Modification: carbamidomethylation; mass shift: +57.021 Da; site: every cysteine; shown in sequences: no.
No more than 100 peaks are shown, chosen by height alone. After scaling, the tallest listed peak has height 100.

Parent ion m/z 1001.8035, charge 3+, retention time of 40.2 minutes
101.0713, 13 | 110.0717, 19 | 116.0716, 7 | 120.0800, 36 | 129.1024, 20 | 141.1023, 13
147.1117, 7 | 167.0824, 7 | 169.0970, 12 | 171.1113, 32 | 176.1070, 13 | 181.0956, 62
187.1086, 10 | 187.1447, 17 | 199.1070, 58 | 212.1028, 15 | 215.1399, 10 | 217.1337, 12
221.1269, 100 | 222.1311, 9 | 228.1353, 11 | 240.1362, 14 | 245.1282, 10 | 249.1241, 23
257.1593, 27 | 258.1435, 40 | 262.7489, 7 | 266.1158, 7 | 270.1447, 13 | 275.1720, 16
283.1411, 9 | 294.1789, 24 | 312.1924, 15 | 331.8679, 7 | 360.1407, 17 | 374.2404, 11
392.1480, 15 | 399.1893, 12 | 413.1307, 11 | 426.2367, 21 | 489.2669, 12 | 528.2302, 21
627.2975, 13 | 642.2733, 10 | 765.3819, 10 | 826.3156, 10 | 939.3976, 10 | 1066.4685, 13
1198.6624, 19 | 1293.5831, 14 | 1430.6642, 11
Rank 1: TFPTINPATEEVICHVQEGDFEDVQK - 90%
Mods: only the fixed ones
Calculated mass: 3002.3968 Da
Error: -2.7 ppm
Share of listed intensity explained: 56%
Cleavages seen: 9 of 25
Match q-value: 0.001
Protein match: Retinal dehydrogenase 1 (CLF_103565, G7Y9X8)
Residues: 26-51
Protein's organism: Clonorchis sinensis
Observed mass: 3002.389 Da
Order taken from the database: T1-F2, P3-C14, V16-Q17, E18-D20, F21-E22
Fragment matches: y1 (147.1117), y2 (275.1720), y3 (374.2404), y4 (489.2669), y6 (765.3819), y9 (1066.4685), y11 (1293.5831), y12 (1430.6642), b2 (249.1241), y1-H2O (129.1024), y2-H2O (257.1593), y2-NH3 (258.1435), a2 (221.1269), int. PAT (270.1447), int. NPA (283.1411), int. PTI (312.1924), int. TEE (360.1407), int. DFE (392.1480), int. PATE (399.1893), int. PTIN (426.2367), int. PATEE (528.2302), int. PATEEV (627.2975), immonium Q (101.0713), immonium H (110.0717), immonium F (120.0800), a2 iso1 (222.1311)

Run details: Species listed for the study: Rattus norvegicus and Clonorchis sinensis. Conditions of this sample: time: adult stage. The digest was prepared with trypsin. Instrument of acquisition: LTQ Orbitrap Elite.